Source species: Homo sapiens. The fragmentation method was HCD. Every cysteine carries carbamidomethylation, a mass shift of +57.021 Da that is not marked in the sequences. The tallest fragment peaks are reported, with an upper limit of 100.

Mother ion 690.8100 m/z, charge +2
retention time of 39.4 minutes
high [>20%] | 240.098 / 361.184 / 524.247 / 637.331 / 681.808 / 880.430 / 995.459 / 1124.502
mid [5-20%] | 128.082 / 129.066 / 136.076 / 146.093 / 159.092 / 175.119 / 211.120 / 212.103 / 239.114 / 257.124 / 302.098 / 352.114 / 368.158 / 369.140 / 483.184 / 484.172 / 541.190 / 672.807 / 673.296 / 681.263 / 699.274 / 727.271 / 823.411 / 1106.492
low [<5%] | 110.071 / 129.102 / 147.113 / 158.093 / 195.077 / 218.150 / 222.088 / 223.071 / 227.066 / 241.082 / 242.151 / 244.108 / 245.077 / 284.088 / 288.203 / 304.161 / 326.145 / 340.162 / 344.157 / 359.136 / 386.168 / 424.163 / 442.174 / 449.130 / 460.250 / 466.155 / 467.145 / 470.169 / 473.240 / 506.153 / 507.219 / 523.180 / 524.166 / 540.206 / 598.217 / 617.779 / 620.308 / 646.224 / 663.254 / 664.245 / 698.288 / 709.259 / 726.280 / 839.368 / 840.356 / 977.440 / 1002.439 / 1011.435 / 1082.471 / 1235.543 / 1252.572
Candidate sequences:
* QQEDGWLYGER (confidence 90%)
Molecular formula: C60H85N17O21
Precursor mass error: -3.7 ppm
Protein's organism: Homo sapiens
Order not fixed by the main ion series: none
Interpreted peaks: Y immonium 136.08 | y1-NH3 158.09 | W immonium 159.09 | y1 175.12 | internal-ED-H2O 227.07 | b2-H2O 239.11 | b2-NH3 240.10 | internal-GW 244.11 | internal-ED 245.08 | b2 257.12 | internal-EDG-H2O 284.09 | internal-EDG 302.10 | y2 304.16 | y3-NH3 344.16 | internal-DGW 359.14 | y3 361.18 | b3-H2O 368.16 | b3-NH3 369.14 | b3 386.17 | b4-H2O 483.18 | b4-NH3 484.17 | y4-NH3 507.22 | y4 524.25 | b5-H2O 540.21 | b5-NH3 541.19 | y10-H2O++ 617.78 | y5-NH3 620.31 | y5 637.33 | precursor-H2O++ 681.81 | b6-H2O 726.28 | b6-NH3 727.27 | y6 823.41 | b7-H2O 839.37 | b7-NH3 840.36 | y7 880.43 | y8-H2O 977.44 | y8 995.46 | b8-H2O 1002.44 | y9-H2O 1106.49 | y9 1124.50 | y10-NH3 1235.54 | y10 1252.57